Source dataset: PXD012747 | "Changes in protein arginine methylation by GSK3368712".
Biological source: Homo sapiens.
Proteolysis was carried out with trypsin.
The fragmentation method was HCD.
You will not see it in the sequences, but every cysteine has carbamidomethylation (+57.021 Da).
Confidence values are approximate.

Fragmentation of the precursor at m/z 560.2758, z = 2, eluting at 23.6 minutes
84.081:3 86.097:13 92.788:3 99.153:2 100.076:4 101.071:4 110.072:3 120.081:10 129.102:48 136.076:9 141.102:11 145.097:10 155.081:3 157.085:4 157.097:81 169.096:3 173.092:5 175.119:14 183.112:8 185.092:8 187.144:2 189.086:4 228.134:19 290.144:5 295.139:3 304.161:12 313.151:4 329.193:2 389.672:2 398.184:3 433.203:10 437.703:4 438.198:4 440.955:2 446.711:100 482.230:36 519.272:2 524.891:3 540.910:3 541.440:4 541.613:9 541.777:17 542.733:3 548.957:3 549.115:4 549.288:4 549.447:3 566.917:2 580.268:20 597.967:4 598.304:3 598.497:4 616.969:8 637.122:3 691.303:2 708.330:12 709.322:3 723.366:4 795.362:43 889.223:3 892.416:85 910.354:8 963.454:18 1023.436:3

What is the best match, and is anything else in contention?
GVAPSQFEER
Estimated probability: 0.99
Close rivals: -

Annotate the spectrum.
175.12 is y1, 304.16 is y2, 433.20 is y3, 580.27 is y4, 708.33 is y5, 795.36 is y6, 398.18 is y6++, 892.42 is y7, 446.71 is y7++, 963.45 is y8, 482.23 is y8++, 157.10 is b2, 228.13 is b3, 691.30 is y5-NH3, 389.67 is y6-NH3++, 437.70 is y7-H2O++, 438.20 is y7-NH3++, 129.10 is a2, 141.10 is AP-CO internal, 169.10 is AP internal, 185.09 is PS internal, 295.14 is PSQ-H2O internal, 313.15 is PSQ internal, 101.07 is Q immonium, 120.08 is F immonium

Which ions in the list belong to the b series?
b2 and b3.

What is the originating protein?
Death-inducer obliterator 1 (DIDO1, Q9BTC0), residues 1836 to 1845.

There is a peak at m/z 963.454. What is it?
That peak, m/z 963.454, is y8: the last 8 residues (APSQFEER), charge 1+.